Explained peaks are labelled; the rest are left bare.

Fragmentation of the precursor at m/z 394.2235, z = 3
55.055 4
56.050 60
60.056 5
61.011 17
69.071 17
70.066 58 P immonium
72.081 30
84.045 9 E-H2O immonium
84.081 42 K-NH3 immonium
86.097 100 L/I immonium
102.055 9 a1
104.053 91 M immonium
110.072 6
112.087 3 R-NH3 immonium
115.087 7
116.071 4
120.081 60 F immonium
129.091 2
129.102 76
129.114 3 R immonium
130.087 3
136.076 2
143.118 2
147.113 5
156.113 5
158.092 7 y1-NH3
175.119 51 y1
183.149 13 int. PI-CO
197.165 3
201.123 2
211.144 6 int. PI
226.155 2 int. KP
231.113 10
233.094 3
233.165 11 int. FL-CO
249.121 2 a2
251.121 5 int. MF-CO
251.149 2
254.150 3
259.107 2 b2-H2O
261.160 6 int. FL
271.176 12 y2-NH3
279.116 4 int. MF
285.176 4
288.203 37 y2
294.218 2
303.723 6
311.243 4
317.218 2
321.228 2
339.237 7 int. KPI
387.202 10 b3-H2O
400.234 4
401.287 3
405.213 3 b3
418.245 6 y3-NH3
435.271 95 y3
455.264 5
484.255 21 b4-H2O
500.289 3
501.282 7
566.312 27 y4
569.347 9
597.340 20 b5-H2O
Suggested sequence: EFKPIMFLR, probability 99%
Modified residues: none
Formula: C57H89N13O12S
Calculated monoisotopic mass: 1179.6474 Da
Share of listed intensity explained: 69%
Bond coverage: 5 of 8
Order not fixed by the main ion series: E1-K3, P4-I5

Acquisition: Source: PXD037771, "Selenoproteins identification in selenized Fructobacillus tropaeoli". Taxonomy: Fructobacillus tropaeoli. Recorded for this sample: strain: CRL 2034; material: cell-free extract; medium: MRSf; time: 24 h growth; extract: size-exclusion chromatography selenium peak fraction, trypsin digest. The protease used was trypsin. Spectra were recorded on Q Exactive HF using HCD fragmentation.